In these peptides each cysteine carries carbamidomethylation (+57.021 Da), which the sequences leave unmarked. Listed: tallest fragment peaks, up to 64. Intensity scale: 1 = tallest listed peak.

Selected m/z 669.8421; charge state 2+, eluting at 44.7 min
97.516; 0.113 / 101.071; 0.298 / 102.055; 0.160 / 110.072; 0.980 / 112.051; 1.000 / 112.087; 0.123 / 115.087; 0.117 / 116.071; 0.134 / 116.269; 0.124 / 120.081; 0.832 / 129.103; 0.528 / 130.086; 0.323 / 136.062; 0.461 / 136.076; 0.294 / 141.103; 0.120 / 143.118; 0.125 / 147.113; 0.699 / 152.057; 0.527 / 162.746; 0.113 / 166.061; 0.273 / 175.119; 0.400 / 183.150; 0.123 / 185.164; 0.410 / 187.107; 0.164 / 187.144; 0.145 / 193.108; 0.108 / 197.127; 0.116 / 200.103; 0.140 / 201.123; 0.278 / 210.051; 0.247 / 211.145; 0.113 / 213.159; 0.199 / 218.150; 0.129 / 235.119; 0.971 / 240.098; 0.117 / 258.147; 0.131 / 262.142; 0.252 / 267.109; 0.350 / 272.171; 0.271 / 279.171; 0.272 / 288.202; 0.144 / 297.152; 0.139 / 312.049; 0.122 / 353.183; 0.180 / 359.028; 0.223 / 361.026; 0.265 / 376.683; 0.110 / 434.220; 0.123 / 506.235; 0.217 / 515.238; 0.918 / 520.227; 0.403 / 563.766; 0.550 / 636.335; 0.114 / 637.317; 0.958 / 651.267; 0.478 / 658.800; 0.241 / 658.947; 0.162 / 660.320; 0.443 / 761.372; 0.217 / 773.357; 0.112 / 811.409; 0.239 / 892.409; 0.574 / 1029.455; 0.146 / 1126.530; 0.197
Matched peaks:
- 147.113: y1+ +K
- 262.142: y2+ +D
- 434.220: y4+ +AT
- 660.320: y6+ +PE
- 761.372: y7+ +T
- 892.409: y8+ +M
- 1029.455: y9+ +H
- 515.238: y9++
- 1126.530: y10+ +P
- 563.766: y10++
- 213.159: b2+ +IV
- 129.103: y1-H2O+
- 130.086: y1-NH3+
- 506.235: y9-H2O++
- 185.164: a2+
- 102.055: imm E
- 110.072: imm H
Suggested sequence: IVPHMTPEATDK
Conf.: 99%
Molecular formula: C58H95N15O19S; Calculated monoisotopic mass: 1337.6649 Da; Matched intensity: 35%; Cleavages seen: 8 of 11; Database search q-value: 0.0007; Protein match: Peptidase M20 dimerisation domain-containing protein (CELE_Y71H2AM.11, Q9BL46); Position in protein: 343-354

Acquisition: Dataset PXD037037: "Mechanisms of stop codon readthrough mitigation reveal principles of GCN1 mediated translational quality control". Organisms in this study: Caenorhabditis elegans and Homo sapiens. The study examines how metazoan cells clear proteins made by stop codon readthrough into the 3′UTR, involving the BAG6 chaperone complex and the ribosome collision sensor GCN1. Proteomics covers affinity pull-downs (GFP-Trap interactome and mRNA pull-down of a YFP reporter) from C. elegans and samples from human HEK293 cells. The protease here was trypsin. Instrument: Q Exactive HF (fragmentation by HCD).